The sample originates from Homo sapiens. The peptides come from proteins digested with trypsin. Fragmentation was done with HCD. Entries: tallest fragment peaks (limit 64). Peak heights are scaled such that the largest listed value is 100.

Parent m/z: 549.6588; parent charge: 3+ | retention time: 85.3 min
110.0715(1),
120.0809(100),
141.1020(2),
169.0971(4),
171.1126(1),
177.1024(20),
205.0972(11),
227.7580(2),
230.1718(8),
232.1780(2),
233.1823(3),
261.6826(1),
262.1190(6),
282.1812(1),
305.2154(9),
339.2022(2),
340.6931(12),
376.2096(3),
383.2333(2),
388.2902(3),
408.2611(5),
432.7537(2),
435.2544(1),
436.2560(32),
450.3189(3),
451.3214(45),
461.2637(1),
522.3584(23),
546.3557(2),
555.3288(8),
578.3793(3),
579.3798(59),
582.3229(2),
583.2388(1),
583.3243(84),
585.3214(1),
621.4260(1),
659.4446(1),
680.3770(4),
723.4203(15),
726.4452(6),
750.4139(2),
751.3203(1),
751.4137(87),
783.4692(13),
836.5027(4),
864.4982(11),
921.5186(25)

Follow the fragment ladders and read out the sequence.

The precursor sits at m/z 549.6588 with charge 3+, so the neutral mass is 1645.955 Da.

y series from the C-terminal end, starting value H2O + H+ (19.018):
y1 451.3214: +432.3036 = K(+304.21)
y2 522.3584: +71.0370 = A
y3 579.3798: +57.0214 = G
y4 726.4452: +147.0654 = F
y5 783.4692: +57.0240 = G
Taking the last y ion from MH+ leaves 863.49 = a stretch that the mass alone does not identify

With a proton (1.007) as the starting point, the b ladder from the N-terminus reads:
b1 436.2560: +435.2487 = M with the terminal +304.21
b2 583.3243: +147.0683 = F
b3 680.3770: +97.0527 = P
b4 751.4137: +71.0367 = A
b5 864.4982: +113.0845 = L/I
b6 921.5186: +57.0204 = G

The match is the peptide (tmtpro)-MFPALGFGAK(tmtpro). Its calculated mass is 1645.951 Da. The mass differences alone cannot distinguish L from I.

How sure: confident, 99%
Peak annotations:
mz,ion
120.08,imm F
141.10,PA-CO internal
169.10,PA internal
171.11,LG internal
177.10,GF-CO internal
205.10,GF internal
261.68,y(2) 2+
262.12,GFG internal
282.18,PAL internal
305.22,cleaved tag
339.20,PALG internal
408.26,a(1)
436.26,b(1)
451.32,y(1)
522.36,y(2)
555.33,a(2)
579.38,y(3)
583.32,b(2)
680.38,b(3)
723.42,a(4)
726.45,y(4)
751.41,b(4)
783.47,y(5)
836.50,a(5)
864.50,b(5)
921.52,b(6)